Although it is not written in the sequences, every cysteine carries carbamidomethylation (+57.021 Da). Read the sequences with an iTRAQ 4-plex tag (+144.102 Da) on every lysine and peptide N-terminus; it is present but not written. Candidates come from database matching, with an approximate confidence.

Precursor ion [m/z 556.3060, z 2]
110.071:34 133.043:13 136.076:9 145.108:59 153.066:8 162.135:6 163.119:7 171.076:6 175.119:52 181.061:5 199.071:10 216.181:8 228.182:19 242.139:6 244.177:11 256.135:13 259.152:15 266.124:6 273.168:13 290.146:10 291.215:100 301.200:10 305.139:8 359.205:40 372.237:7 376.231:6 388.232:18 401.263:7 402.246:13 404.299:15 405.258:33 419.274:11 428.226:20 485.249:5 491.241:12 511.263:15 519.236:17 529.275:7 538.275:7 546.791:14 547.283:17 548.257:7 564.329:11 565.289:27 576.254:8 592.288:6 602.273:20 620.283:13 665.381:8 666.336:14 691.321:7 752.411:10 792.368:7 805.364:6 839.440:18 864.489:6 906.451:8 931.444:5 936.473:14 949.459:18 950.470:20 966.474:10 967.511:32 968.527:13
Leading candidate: QSSTCLK
Conf.: confident, 99%
Alternative assignments: none in contention
Mods: only the fixed ones
Chemical formula: C40[13C]6H82N12[15N]2O15S
Matched intensity: 25%
Backbone bonds with an ion: 6 of 6
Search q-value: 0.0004
From protein: Barrier-to-autointegration factor-like protein (Banf2, Q8BVR0)
Organism: Mus musculus
Residues whose order the peaks leave open: none
Peak assignments: 133.043 [imm(C(cam))]; 145.108 [tag ion]; 273.168 [b1]; 291.215 [y1]; 404.299 [y2]; 564.329 [y3]; 665.381 [y4]; 752.411 [y5]; 839.440 [y6]

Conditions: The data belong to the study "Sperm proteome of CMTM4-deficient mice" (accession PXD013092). Species of origin: Mus musculus. Conditions of this sample: material: sperm; itraq mix: Cmtm4 knockout and wild type. Proteolysis was carried out with trypsin. Mass spectrometer used: Q Exactive.